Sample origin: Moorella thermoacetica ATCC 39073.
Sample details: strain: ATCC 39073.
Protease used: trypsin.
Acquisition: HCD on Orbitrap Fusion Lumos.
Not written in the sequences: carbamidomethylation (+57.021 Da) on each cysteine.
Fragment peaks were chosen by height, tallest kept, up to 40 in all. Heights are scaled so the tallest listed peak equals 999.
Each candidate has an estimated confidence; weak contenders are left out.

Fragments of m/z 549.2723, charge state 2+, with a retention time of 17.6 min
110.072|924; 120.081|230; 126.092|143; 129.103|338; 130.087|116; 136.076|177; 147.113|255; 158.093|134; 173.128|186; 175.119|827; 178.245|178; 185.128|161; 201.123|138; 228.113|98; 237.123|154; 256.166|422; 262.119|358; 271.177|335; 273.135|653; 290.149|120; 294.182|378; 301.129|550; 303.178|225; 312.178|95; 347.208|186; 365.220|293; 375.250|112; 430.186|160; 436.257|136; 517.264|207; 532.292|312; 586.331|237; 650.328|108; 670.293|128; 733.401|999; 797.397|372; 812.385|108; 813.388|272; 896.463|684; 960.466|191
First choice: SLNLHDDQR, 98%
Chemical formula: C44H72N16O17
Theoretical neutral mass: 1096.5261 Da
Mass error: +3.6 ppm
Matched intensity: 22%
Bonds covered: 4 of 8
Observed mass: 1096.530 Da
Specificity: one end was not made by the enzyme
Residues the ladder does not order: S1-L2, N3-L4, H5-D7
Assigned peaks: 110.072 (H immonium) | 175.119 (y1) | 303.178 (y2) | 173.128 (a2) | 201.123 (b2) | 158.093 (y1-NH3) | 670.293 (y5)